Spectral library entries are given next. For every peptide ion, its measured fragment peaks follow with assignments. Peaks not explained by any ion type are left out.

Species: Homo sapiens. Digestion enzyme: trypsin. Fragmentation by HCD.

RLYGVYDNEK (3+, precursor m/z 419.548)
129.10 9 y1-H2O
130.09 3 y1-NH3
136.08 50 imm(Y)
147.11 5 y1
230.08 4 internal DN
242.20 3 a2
244.09 3 internal NE
251.10 2 internal YD-CO
258.15 6 y2-H2O
270.19 7 b2
276.16 5 y2
279.10 5 internal YD
334.65 8 y5(2+)
373.17 6 y3-NH3
390.20 15 y3
393.14 4 internal YDN
405.26 4 a3
433.26 9 b3
462.28 15 a4
473.25 3 b4-NH3
487.21 2 y4-H2O
488.20 4 y4-NH3
490.28 100 b4
505.23 33 y4
522.18 3 internal YDNE
561.35 26 a5
589.35 27 b5
650.28 3 y5-H2O
651.27 3 y5-NH3
668.29 52 y5
824.38 2 y7
Reliability: 0.99

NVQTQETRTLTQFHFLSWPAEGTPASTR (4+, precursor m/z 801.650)
110.07 11 imm(H)
141.10 19 internal PA-CO
159.09 15 imm(W)
169.10 23 internal PA
175.12 12 y1
186.12 21 a2
214.12 6 b2
257.14 7 y5-H2O(2+)
266.15 20 y5(2+)
285.13 12 internal FH
298.14 11 internal PAE
363.20 12 y3
434.24 17 y4
484.74 9 y10-H2O(2+)
493.75 9 y10(2+)
531.29 100 y5
632.33 8 y6
671.34 14 y7-H2O
689.36 43 y7
818.40 30 y8
842.92 10 b14(2+)
871.42 7 y9-H2O
889.44 14 y9
916.46 16 b15(2+)
968.48 11 y10-H2O
973.00 18 b16(2+)
986.49 13 y10
1007.51 28 b17-H2O(2+)
1016.52 11 b17(2+)
1100.55 12 b18-H2O(2+)
1109.55 7 b18(2+)
Reliability: 0.99

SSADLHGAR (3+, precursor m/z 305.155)
110.07 26 imm(H)
129.07 19 internal GA
131.08 22 internal SA-CO
141.07 6 internal SA-H2O
147.08 35 a2
159.08 25 internal SA
175.07 17 b2
175.12 13 y1
220.62 86 y4(2+)
251.15 5 internal LH
274.10 30 internal SAD
277.16 39 y5(2+)
303.18 99 y3
334.68 32 y6(2+)
370.20 46 y7(2+)
413.71 20 y8(2+)
440.24 100 y4
553.32 37 y5
668.35 39 y6
Reliability: 0.99

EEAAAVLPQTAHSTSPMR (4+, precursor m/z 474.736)
110.07 96 imm(H)
175.12 58 y1
183.15 57 internal LP-CO
211.14 31 internal LP
226.12 65 internal PQ
241.08 21 b2-H2O
312.12 79 b3-H2O
327.17 24 internal PQT
330.13 28 b3
383.15 90 b4-H2O
399.19 36 y7-H2O(2+)
403.21 26 y3
408.19 24 y7(2+)
454.19 58 b5-H2O
472.20 34 b5
490.24 37 y4
549.26 27 y10-H2O(2+)
549.76 30 y10-NH3(2+)
571.27 24 b6
591.29 42 y5
597.78 25 y11-H2O(2+)
606.79 77 y11(2+)
678.32 100 y6
815.38 57 y7
886.42 35 y8
987.47 55 y9
Reliability: 0.99

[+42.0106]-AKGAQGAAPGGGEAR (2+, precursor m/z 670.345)
175.12 4 y1
225.13 9 b2-NH3
242.15 35 b2
246.16 9 y2
257.13 6 internal GAQ
299.17 43 b3
328.17 8 internal AQGA
342.22 6 a4
370.21 20 b4
489.25 4 y5
498.27 12 b5
538.27 5 b6-NH3
546.27 5 y6
555.29 4 b6
609.31 6 b7-NH3
626.33 11 b7
643.32 100 y7
661.34 4 precursor-H2O(2+)
679.36 4 b8-H2O
697.37 9 b8
714.36 43 y8
785.40 18 y9
842.42 75 y10
953.45 11 y11-NH3
970.48 44 y11
1041.52 14 y12
1081.51 6 y13-NH3
1098.54 66 y13
Reliability: 0.98